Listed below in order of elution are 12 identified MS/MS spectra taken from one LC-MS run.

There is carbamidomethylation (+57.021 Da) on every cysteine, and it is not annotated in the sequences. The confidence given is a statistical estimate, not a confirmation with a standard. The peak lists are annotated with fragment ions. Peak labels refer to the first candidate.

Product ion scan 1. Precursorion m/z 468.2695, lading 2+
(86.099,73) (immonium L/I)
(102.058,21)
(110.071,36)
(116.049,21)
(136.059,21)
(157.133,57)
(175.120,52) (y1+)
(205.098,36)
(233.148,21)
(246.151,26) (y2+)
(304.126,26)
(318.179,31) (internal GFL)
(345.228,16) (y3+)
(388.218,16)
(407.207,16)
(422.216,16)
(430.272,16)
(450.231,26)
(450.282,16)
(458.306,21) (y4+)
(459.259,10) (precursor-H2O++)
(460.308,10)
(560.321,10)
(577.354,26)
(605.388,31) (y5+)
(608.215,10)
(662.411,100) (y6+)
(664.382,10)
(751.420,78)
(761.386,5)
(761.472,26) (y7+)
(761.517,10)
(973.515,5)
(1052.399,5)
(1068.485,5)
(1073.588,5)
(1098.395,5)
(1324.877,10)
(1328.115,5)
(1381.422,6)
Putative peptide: SSVGFLVAR (0.99)
Modified residues: none
Share of listed intensity explained: 41%
Measured neutral mass: 934.524 Da
Order not fixed by the main ion series: none

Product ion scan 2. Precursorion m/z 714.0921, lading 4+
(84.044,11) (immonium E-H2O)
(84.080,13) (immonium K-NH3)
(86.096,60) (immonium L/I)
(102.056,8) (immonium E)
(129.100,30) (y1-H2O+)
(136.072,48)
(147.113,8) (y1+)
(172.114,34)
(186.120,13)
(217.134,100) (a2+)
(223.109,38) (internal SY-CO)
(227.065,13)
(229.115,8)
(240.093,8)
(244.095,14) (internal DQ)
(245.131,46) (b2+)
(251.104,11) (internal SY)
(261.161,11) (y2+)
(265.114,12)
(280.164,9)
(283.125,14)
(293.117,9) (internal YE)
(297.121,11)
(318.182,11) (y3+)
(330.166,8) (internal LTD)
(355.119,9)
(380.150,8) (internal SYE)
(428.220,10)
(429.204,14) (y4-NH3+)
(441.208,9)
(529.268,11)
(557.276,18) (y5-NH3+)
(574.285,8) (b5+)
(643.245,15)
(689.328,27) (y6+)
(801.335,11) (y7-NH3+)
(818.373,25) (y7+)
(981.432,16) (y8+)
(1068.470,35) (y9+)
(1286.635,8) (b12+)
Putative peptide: MILTDGKPTVDDDTGLISYEDQQGNK (0.90)
Modified residues: none
Share of listed intensity explained: 71%
Measured neutral mass: 2852.339 Da
Order not fixed by the main ion series: M1-I2, L3-D5, G6-D12, D13-I17, D21-Q23

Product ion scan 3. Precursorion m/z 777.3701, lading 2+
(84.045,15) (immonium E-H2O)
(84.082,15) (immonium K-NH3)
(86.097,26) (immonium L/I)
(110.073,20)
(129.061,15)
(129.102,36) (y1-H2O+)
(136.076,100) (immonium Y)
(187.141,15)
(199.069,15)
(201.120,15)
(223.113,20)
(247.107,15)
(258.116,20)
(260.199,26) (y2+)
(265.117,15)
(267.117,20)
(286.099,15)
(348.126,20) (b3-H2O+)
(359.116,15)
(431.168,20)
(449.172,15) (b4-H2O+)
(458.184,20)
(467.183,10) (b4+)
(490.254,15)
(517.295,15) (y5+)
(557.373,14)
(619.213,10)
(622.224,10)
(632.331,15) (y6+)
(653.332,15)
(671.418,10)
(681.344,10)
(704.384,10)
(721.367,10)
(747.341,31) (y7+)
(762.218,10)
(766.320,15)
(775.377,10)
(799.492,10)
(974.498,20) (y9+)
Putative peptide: DSYTINLDDAGELK (0.90)
Modified residues: none
Share of listed intensity explained: 46%
Measured neutral mass: 1552.726 Da
Order not fixed by the main ion series: D1-T4, N6-L7, A10-E12, L13-K14

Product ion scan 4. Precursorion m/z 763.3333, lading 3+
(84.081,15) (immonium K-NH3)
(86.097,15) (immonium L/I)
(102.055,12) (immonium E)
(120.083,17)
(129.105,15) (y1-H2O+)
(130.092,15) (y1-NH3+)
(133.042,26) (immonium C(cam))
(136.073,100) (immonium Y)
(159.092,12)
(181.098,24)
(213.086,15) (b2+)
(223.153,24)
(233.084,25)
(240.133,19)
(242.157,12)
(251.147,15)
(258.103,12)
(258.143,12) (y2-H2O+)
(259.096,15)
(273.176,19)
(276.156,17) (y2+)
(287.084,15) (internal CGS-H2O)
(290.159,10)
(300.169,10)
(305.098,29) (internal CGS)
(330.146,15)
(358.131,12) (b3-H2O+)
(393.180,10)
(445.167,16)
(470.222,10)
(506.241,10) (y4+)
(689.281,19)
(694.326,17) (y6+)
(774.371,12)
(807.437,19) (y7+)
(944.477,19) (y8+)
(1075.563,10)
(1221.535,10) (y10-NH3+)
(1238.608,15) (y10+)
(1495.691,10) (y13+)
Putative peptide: (pyro)-QTYCGSIGAEYMHITSTEEK (0.90)
Modified residues: cyclisation to pyroglutamate on the N-terminus
Share of listed intensity explained: 57%
Measured neutral mass: 2286.978 Da
Order not fixed by the main ion series: Q1-T2, Y3-I7, G8-E10, Y11-M12, T15-S16, T17-E18, E19-K20

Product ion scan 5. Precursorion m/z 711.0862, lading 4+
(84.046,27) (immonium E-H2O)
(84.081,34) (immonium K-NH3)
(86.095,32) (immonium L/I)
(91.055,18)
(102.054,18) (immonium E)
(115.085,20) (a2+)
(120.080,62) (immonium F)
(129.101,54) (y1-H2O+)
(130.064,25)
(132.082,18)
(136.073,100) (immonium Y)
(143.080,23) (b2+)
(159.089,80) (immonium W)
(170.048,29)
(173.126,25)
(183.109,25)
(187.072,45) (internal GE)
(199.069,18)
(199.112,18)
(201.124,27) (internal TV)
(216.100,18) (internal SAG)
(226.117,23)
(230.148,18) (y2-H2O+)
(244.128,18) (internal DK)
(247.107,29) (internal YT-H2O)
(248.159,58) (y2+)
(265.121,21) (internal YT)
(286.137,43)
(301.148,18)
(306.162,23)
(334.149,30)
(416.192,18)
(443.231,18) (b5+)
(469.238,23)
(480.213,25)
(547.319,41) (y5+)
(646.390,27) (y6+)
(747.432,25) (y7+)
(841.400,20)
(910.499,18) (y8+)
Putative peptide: AAGDKPENGVFWESAGEGEYTVADITK (0.90)
Modified residues: none
Share of listed intensity explained: 67%
Measured neutral mass: 2840.316 Da
Order not fixed by the main ion series: G3-K5, P6-E19, A23-I25, T26-K27

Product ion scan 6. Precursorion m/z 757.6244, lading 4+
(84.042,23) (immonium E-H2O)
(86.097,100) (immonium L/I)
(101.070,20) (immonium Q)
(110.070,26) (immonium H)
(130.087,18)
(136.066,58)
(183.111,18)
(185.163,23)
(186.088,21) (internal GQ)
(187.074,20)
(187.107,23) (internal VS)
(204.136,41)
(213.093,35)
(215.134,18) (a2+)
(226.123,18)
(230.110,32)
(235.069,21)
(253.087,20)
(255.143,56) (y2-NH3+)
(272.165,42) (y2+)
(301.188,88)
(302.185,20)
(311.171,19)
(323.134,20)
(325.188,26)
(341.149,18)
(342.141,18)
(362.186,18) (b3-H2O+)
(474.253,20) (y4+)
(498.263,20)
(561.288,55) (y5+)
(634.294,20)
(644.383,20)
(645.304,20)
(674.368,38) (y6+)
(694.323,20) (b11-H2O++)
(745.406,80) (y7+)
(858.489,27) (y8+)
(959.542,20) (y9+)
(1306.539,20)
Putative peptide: EIHDYRFESEVYEVSGQTLALSAMPR (0.90)
Modified residues: none
Share of listed intensity explained: 50%
Measured neutral mass: 3026.468 Da
Order not fixed by the main ion series: E1-Q17, A23-M24, P25-R26

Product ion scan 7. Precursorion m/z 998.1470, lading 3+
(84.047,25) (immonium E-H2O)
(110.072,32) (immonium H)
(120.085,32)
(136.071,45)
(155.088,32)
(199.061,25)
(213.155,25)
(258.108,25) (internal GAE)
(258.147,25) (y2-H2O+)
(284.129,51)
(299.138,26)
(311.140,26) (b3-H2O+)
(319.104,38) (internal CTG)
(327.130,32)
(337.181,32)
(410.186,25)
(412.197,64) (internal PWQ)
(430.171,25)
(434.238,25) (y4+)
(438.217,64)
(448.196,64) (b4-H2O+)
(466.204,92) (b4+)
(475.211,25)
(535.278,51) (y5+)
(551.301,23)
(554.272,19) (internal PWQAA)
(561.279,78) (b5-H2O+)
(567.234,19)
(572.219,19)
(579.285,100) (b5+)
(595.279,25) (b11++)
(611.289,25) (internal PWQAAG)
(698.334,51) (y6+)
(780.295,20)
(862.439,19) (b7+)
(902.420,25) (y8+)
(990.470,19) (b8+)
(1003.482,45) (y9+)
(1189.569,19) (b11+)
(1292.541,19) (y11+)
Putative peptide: EAQHIPWQAAGAEVIVECTGFYTSAEK (0.90)
Modified residues: only the fixed ones
Share of listed intensity explained: 64%
Measured neutral mass: 2991.419 Da
Order not fixed by the main ion series: E1-H4, P6-W7, A9-G11, A12-V16, E17-C18, G20-F21, S24-K27

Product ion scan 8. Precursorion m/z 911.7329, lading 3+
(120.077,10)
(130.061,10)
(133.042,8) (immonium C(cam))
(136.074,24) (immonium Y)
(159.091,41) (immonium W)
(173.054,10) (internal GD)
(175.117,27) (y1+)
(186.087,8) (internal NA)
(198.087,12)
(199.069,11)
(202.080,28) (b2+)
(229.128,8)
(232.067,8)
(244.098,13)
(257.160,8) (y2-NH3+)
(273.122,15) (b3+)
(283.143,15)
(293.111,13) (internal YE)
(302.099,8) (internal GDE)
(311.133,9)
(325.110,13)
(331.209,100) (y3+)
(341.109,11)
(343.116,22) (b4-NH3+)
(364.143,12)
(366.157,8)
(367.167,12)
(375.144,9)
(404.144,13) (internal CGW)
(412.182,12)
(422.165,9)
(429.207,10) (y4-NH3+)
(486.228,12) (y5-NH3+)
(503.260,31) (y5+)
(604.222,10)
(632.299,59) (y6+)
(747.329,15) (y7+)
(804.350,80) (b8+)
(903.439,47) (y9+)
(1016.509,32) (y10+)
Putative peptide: SNASSEVEFYEACGWLVGDEGDGVR (0.90)
Modified residues: only the fixed ones
Share of listed intensity explained: 76%
Measured neutral mass: 2732.177 Da
Order not fixed by the main ion series: S1-N2, S4-E8, F9-W15, V17-G18, G21-D22, G23-V24

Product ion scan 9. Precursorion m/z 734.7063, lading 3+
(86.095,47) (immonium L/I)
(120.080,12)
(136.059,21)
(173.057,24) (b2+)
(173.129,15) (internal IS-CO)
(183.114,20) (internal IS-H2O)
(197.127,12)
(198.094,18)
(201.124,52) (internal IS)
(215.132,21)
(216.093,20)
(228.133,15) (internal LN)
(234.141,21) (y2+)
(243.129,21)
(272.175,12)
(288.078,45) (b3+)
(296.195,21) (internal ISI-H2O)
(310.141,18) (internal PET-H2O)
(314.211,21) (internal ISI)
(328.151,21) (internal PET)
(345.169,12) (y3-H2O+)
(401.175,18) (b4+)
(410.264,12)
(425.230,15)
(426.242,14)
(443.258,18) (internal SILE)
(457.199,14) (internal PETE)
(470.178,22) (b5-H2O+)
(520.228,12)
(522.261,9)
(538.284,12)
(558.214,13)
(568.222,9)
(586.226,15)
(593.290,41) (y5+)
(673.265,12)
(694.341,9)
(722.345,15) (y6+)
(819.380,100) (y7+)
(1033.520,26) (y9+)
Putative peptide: DGDISILELNVTLPETEESK (0.90)
Modified residues: none
Share of listed intensity explained: 69%
Measured neutral mass: 2201.097 Da
Order not fixed by the main ion series: D1-G2, S5-V11, T12-L13, T16-E18, S19-K20

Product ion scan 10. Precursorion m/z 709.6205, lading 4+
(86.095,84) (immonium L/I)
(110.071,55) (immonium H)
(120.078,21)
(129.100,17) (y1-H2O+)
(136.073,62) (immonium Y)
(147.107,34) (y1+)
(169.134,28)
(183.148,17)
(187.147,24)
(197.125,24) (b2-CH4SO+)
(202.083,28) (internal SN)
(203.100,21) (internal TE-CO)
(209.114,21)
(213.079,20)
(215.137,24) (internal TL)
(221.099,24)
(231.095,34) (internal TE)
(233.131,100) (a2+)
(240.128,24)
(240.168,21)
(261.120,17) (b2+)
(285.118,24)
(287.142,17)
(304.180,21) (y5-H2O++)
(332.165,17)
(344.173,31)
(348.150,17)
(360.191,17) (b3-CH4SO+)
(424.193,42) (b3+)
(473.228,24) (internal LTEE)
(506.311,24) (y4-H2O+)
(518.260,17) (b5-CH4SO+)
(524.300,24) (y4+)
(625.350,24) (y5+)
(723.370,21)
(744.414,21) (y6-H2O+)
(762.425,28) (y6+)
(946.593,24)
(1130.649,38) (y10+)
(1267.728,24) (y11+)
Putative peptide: M(ox)IYGTLTEELSNTVHALALHTYTIK (0.90)
Modified residues: oxidation on M1
Share of listed intensity explained: 70%
Measured neutral mass: 2834.453 Da
Order not fixed by the main ion series: M1-I2, G4-V14, A16-L19, Y22-I24

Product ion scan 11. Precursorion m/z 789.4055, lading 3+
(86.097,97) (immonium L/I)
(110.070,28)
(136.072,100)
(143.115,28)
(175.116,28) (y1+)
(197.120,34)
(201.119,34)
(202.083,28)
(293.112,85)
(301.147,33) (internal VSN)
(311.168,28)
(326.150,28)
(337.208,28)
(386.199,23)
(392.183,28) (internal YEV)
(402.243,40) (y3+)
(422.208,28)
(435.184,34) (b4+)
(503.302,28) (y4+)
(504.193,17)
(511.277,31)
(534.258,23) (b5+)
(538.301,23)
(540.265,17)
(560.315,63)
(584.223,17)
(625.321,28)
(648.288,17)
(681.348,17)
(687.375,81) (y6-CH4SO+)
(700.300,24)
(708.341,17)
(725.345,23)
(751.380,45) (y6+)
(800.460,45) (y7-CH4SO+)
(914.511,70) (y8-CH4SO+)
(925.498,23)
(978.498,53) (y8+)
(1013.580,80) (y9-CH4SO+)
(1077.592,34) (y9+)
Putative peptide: AAYEVSNLEQAIVNLTM(ox)TNIR (0.90)
Modified residues: oxidation on M17
Share of listed intensity explained: 48%
Measured neutral mass: 2365.195 Da
Order not fixed by the main ion series: A1-E4, S6-I12, N14-L15, T16-M17, N19-I20

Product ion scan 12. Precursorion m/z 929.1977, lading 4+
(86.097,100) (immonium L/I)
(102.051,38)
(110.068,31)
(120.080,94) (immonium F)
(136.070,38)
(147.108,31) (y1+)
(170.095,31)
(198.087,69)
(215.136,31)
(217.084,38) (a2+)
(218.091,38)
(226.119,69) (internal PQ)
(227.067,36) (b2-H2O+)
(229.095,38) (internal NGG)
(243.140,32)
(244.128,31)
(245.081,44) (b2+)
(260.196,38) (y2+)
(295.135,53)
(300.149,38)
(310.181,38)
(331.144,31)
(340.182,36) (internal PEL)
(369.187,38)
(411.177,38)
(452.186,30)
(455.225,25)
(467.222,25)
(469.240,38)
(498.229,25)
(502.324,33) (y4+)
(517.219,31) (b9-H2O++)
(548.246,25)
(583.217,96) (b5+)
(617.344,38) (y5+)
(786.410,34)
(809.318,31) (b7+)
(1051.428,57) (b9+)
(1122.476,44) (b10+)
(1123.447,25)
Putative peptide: DENHSPELEALQTGLNGGFFNTNDPQSLADEILK (0.90)
Modified residues: none
Share of listed intensity explained: 52%
Measured neutral mass: 3712.762 Da
Order not fixed by the main ion series: D1-E2, N3-S5, P6-E7, L8-E9, L11-A29, E31-I32

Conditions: The sample was digested using trypsin.